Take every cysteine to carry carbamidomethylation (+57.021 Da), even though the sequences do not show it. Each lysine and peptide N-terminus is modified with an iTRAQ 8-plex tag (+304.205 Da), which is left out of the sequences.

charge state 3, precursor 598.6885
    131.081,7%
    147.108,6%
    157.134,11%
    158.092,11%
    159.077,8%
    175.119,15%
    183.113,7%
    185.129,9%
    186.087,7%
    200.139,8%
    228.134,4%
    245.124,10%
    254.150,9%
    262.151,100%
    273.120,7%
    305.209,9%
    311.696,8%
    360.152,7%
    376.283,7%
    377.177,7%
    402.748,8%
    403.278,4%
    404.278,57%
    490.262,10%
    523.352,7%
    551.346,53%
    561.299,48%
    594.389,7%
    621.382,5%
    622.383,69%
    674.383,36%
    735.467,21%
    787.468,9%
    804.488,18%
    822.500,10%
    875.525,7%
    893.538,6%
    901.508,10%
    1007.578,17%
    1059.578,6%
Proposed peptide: VFALSANLIAIDSR (prob. 0.90)
Chemical formula: C74[13C]7H136N21[15N]O23
Monoisotopic mass: 1793.0354 Da
Mass error: +4.6 ppm
Cleavages seen: 13 of 13
Matched peaks:
    131.081,7% = int SA-CO
    147.108,6% = none
    157.134,11% = int AL-CO
    158.092,11% = y1-NH3
    159.077,8% = int SA
    175.119,15% = y1
    183.113,7% = none
    185.129,9% = int AL
    186.087,7% = int AN
    200.139,8% = int NL-CO
    228.134,4% = int NL
    245.124,10% = y2-NH3
    254.150,9% = none
    262.151,100% = y2
    273.120,7% = int SAN
    305.209,9% = tag ion
    311.696,8% = none
    360.152,7% = y3-NH3
    376.283,7% = a1
    377.177,7% = y3
    402.748,8% = none
    403.278,4% = none
    404.278,57% = b1
    490.262,10% = y4
    523.352,7% = a2
    551.346,53% = b2
    561.299,48% = y5
    594.389,7% = a3
    621.382,5% = none
    622.383,69% = b3
    674.383,36% = y6
    735.467,21% = b4
    787.468,9% = y7
    804.488,18% = b5-H2O
    822.500,10% = b5
    875.525,7% = b6-H2O
    893.538,6% = b6
    901.508,10% = y8
    1007.578,17% = b7
    1059.578,6% = y10

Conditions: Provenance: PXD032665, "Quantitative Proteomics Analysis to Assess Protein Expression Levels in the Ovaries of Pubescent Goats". Sample source (organism): Capra hircus. The sample: strain: Anhui white goat; material: ovary; itraq mix: prepubertal and pubertal ovaries. Protein cleavage by trypsin. Note that the instrument was Q Exactive HF.